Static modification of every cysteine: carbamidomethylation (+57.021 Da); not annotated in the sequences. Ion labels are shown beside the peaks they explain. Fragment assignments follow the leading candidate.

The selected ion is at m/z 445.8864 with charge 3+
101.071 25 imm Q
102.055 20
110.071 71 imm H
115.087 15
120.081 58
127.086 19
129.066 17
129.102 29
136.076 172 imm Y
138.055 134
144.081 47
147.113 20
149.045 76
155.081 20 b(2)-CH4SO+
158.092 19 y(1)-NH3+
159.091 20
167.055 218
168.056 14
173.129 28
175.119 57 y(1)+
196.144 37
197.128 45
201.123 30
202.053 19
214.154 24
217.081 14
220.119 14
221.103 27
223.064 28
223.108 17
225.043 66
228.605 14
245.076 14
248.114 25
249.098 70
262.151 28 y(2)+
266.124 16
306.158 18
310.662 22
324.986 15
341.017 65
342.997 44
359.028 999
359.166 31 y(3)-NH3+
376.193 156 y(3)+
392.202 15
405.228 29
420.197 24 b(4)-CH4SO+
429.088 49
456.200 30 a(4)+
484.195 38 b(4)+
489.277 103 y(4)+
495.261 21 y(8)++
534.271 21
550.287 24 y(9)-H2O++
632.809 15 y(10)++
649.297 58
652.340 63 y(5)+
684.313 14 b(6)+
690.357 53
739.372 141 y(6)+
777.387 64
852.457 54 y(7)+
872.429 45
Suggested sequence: AM(+15.99)QHISYLNSR
P(correct): 99%
Other contenders: nothing close
Modified residues: oxidation on M2; Monoisotopic mass: 1334.6401 Da; Mass error: -2.1 ppm; Share of listed intensity explained: 29%; Bond coverage: 9 of 10; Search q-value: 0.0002; Protein: Calsyntenin-1 (CLSTN1, O94985); Organism: Homo sapiens; Order not fixed by the main ion series: M2-Q3

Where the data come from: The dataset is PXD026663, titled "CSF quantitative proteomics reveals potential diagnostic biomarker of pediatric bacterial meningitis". Source organism: Homo sapiens. Sample details: material: cerebrospinal fluid. Protease used: trypsin. Instrument | Q Exactive. The software merged each recognised isotope cluster into one peak at charge 1.